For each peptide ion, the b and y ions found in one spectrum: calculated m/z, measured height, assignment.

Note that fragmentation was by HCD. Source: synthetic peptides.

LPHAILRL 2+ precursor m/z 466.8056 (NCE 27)
132.102 1 y1
211.144 5 b2
288.203 1 y2
348.203 4 b3
361.737 100 y6^2
401.258 4 b7^2
410.264 50 y7^2
419.240 2 b4
514.371 11 y4
532.324 1 b5
585.408 30 y5
645.408 1 b6
722.467 24 y6
819.520 4 y7

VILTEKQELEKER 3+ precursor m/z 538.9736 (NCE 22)
175.119 1 y1
213.160 31 b2
216.632 1 y3^2
281.153 1 y4^2
304.162 1 y2
326.244 4 b3
337.695 3 y5^2
402.217 1 y6^2
427.292 1 b4
432.257 1 y3
466.246 1 y7^2
471.269 1 b8^2
527.811 1 b9^2
530.293 5 y8^2
556.334 1 b5
561.299 2 y4
594.815 7 y9^2
645.338 26 y10^2
674.383 1 y5
701.880 100 y11^2
720.901 1 b12^2
758.422 6 y12^2
803.426 1 y6
941.530 1 b8

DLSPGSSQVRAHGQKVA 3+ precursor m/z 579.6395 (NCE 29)
189.123 2 y2
229.118 31 b2
316.150 14 b3
317.218 2 y3
433.751 1 y8^2
470.225 1 b5
502.298 2 y5
590.831 2 y11^2
634.347 4 y12^2
639.357 1 y6
662.858 18 y13^2
711.384 100 y14^2
754.900 49 y15^2
866.495 1 y8

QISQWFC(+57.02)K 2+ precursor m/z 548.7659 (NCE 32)
147.113 25 y1
242.150 10 b2
307.143 100 y2
320.649 1 y4^2
329.182 9 b3
384.679 1 y5^2
428.195 2 y6^2
454.212 67 y3
457.241 1 b4
640.291 74 y4
643.320 3 b5
768.350 11 y5
790.388 1 b6
855.382 100 y6
950.419 3 b7
968.466 8 y7

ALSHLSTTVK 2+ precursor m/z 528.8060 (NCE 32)
147.113 43 y1
185.128 27 b2
246.181 13 y2
272.160 5 b3
347.229 5 y3
393.229 61 y7^2
409.219 15 b4
436.745 100 y8^2
448.277 6 y4
493.287 23 y9^2
522.303 16 b5
535.309 40 y5
648.393 56 y6
710.383 4 b7
785.452 23 y7
811.431 9 b8
872.484 57 y8
910.499 3 b9
985.568 2 y9

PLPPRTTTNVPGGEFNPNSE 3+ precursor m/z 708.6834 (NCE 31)
148.060 3 y1
211.144 14 b2
235.092 8 y2
446.188 18 y4
539.306 2 b10^2
709.375 100 b14^2
839.931 6 b16^2
957.453 3 y18^2
978.537 7 b9
1047.438 6 y10
1077.605 15 b10

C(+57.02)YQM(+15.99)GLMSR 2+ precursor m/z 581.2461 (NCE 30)
175.119 27 y1
262.151 7 y2
324.101 42 b2
452.160 60 b3
563.297 10 y5
710.332 100 y6
838.391 86 y7
900.341 7 b7

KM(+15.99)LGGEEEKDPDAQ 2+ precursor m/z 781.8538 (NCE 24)
147.076 12 y1
218.114 16 y2
276.138 12 b2
389.222 9 b3
430.193 76 y4
545.220 19 y5
632.307 7 b6
673.301 51 b12^2
673.315 51 y6
708.819 100 b13^2
717.806 23 y13^2
761.350 8 b7
802.358 9 y7
890.392 11 b8
931.400 4 y8
1018.487 11 b9
1133.514 39 b10
1174.486 5 y11
1287.570 10 y12
1345.594 4 b12
1416.631 4 b13
1434.605 4 y13

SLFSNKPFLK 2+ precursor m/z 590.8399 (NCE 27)
147.113 17 y1
201.123 37 b2
260.197 7 y2
348.192 9 b3
373.732 1 y6^2
407.265 1 y3
417.248 7 y7^2
435.224 3 b4
490.782 100 y8^2
504.318 24 y4
547.324 13 y9^2
549.267 1 b5
632.413 8 y5
677.362 3 b6
746.456 14 y6
833.488 57 y7
921.483 7 b8
980.556 77 y8
1034.567 12 b9

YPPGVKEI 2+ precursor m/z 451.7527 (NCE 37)
132.102 72 y1
261.123 40 b2
321.695 80 y6^2
370.221 36 y7^2
389.239 86 y3
642.382 100 y6
771.404 24 b7

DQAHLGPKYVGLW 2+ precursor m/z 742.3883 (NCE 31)
205.097 100 y1
244.093 37 b2
315.130 14 b3
318.181 33 y2
375.203 8 y3
452.189 87 b4
474.271 7 y4
505.756 26 b9^2
555.291 15 b10^2
565.273 67 b5
583.801 27 b11^2
585.327 20 y10^2
620.846 5 y11^2
622.294 40 b6
637.334 5 y5
640.343 43 b12^2
684.875 6 y12^2
719.347 7 b7
765.429 3 y6
847.442 26 b8
862.482 12 y7
919.504 39 y8
1010.505 9 b9
1032.588 24 y9
1109.574 30 b10
1166.595 26 b11
1169.647 11 y10
1240.684 5 y11
1279.679 19 b12

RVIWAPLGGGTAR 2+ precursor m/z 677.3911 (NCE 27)
175.119 100 y1
369.261 17 b3
555.340 12 b4
626.377 57 b5
728.405 48 y8
799.442 21 y9
893.536 13 b8
985.521 19 y10
1179.663 50 b12
1197.674 78 y12

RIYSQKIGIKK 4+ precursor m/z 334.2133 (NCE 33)
147.113 37 y1
270.192 100 b2
275.208 28 y2
343.750 2 y6^2
388.292 4 y3
433.256 23 b3
445.313 30 y4
451.295 4 y8^2
473.777 2 b8^2
520.288 7 b4
558.397 22 y5
648.346 6 b5
686.492 14 y6

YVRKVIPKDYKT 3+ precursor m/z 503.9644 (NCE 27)
120.066 39 y1
248.160 5 y2
263.139 3 b2
274.171 1 b4^2
323.705 14 b5^2
376.203 61 y6^2
380.247 68 b6^2
411.224 25 y3
419.240 2 b3
428.774 7 b7^2
432.745 4 y7^2
492.821 13 b8^2
526.251 9 y4
547.335 8 b4
550.335 79 b9^2
624.377 2 y10^2
631.866 32 b10^2
646.404 22 b5
654.346 7 y5
673.911 1 y11^2
695.914 100 b11^2
751.398 61 y6
759.488 63 b6
864.483 2 y7
984.635 3 b8
1099.662 3 b9
1262.726 2 b10